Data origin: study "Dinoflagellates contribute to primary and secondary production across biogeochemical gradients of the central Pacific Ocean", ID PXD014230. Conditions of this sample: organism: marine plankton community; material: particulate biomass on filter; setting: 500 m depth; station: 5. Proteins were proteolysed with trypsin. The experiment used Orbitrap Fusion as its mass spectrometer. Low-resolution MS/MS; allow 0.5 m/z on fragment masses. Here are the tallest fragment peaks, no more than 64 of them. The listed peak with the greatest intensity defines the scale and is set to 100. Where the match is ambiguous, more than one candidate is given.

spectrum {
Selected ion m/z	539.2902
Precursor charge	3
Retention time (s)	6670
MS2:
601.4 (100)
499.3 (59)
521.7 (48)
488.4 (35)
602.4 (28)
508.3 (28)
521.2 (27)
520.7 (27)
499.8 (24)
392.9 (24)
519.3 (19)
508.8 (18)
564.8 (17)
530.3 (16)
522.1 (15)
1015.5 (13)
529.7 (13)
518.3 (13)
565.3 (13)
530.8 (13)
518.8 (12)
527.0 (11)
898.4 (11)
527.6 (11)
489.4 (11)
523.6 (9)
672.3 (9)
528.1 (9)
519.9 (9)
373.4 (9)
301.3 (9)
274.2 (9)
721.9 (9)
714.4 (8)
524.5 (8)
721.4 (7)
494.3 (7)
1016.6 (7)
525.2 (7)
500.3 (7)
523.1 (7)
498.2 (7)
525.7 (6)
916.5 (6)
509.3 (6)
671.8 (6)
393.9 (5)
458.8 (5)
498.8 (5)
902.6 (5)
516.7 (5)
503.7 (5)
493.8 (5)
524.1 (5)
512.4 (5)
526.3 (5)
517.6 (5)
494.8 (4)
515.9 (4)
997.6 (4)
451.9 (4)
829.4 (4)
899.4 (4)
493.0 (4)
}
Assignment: TEGAELIDSVLDVVR (confidence 0.99)
Precursor mass error: +1.4 ppm
Intensity explained: 41%
Cleavages seen: 6 of 14
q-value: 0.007
Measured neutral mass: 1614.849 Da
Termini: one end was not made by the enzyme
Order taken from the database: T1-I7, V10-L11, V14-R15
Fragment matches: {"y2": 274.2, "y5++ or b6++": 301.3, "y3": 373.4, "y8++": 451.9, "b9++": 458.8, "y4": 488.4, "y4 isotope": 489.4, "b10-H2O++ or y9-H2O++": 499.3, "b10++ or y9++": 508.3, "b11++ or y10++": 564.8, "y5 or b6": 601.4, "b13++": 672.3, "b7": 714.4, "b8": 829.4, "b9-H2O": 898.4, "b9-H2O isotope": 899.4, "y8": 902.6, "b9": 916.5, "b10 or y9": 1015.5}